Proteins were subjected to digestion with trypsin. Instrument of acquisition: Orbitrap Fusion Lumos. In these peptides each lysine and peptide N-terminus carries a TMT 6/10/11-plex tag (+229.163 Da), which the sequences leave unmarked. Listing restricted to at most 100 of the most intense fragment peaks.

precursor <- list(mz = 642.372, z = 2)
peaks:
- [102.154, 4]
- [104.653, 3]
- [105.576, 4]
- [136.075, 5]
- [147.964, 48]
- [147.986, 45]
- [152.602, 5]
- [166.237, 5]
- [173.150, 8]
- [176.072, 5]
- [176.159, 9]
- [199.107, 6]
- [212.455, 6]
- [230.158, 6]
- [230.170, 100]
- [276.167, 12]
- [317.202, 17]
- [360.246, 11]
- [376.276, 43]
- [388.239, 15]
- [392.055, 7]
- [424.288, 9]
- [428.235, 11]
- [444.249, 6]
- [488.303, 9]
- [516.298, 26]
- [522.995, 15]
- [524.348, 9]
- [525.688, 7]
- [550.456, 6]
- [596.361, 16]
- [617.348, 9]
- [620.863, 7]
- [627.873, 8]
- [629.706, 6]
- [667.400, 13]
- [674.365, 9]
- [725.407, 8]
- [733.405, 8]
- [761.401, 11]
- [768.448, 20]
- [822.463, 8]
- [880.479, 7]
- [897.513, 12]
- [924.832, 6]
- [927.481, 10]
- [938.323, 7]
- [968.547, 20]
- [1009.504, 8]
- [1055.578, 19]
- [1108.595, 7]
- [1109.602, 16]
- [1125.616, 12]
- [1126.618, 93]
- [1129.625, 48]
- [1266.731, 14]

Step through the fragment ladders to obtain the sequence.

Precursor m/z 642.372, charge 2+, neutral mass 1282.729 Da.

Start at 19.018 (water plus a proton) and follow the y series from the C-terminus:
y1 376.276: +357.258 = K(+229.16)
y? 667.400: +291.124 = a mass that would fit Q + Y
y? 768.448: +101.048 = T
The last y ion falls 515.29 short of MH+, which corresponds to residues left unassigned

We read the b series from the N-terminus, starting from a proton (1.007):
b1 317.202: +316.195 = S with the terminal +229.16
b2 388.239: +71.037 = A
b3 516.298: +128.059 = Q
b4 617.348: +101.050 = T
b5 674.365: +57.017 = G
b6 761.401: +87.036 = S
Delta mass, final b ion to full peptide (MH+ minus water): 504.33 = a mass that would fit F + K(+229.16)

b 761.401 plus y 376.276 differs from the neutral mass plus two protons by 147.07 = F

The matching peptide is SAQTGSFK; 1282.729 Da is its calculated mass.

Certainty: very high
Identified fragments: whole tag (230.170), b(1) (317.202), a(2) (360.246), y(1) (376.276), b(2) (388.239), a(3) (488.303), b(3) (516.298), b(4) (617.348), y(4) (667.400), b(5) (674.365), a(6) (733.405), b(6) (761.401), y(5) (768.448)